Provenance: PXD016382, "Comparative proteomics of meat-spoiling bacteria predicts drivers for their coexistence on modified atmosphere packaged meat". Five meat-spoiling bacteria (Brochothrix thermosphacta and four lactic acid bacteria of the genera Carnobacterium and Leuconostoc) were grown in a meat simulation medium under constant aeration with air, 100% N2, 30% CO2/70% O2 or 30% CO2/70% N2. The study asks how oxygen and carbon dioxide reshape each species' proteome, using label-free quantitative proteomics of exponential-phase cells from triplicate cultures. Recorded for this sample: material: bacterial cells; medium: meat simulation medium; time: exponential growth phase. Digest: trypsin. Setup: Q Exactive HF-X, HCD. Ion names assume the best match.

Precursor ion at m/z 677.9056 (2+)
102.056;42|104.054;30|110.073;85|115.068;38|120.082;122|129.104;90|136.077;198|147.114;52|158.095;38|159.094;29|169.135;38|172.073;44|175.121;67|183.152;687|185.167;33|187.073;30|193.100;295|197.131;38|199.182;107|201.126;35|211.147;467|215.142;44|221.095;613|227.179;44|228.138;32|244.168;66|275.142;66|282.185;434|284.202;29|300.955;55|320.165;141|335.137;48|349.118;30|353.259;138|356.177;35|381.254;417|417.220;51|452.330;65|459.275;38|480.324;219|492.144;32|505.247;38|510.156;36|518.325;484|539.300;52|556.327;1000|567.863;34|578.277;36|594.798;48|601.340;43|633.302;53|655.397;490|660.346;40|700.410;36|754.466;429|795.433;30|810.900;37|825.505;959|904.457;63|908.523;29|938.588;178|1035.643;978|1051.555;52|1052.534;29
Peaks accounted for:
| m/z | ion |
|---|---|
| 136.077 | immonium Y |
| 158.095 | y1-NH3 |
| 169.135 | int(VP-CO) |
| 175.121 | y1 |
| 183.152 | int(PI-CO) |
| 193.100 | a2 |
| 197.131 | int(VP) |
| 211.147 | int(PI) |
| 221.095 | b2 |
| 228.138 | int(LN) |
| 282.185 | int(PIA) |
| 284.202 | int(IAV) |
| 320.165 | b3 |
| 381.254 | int(VPIA) |
| 417.220 | b4 |
| 459.275 | y4 |
| 480.324 | int(PIAVV) |
| 518.325 | y10^2 |
| 539.300 | y5-NH3 |
| 556.327 | y5 |
| 567.863 | y11^2 |
| 601.340 | b6 |
| 655.397 | y6 |
| 700.410 | b7 |
| 754.466 | y7 |
| 825.505 | y8 |
| 938.588 | y9 |
| 1035.643 | y10 |
Call: GYVPIAVVPGLNR (prob. 99%)
Theoretical neutral mass: 1353.7769 Da
Explained intensity: 82%
Order not shown by the fragments: G1-Y2, G10-N12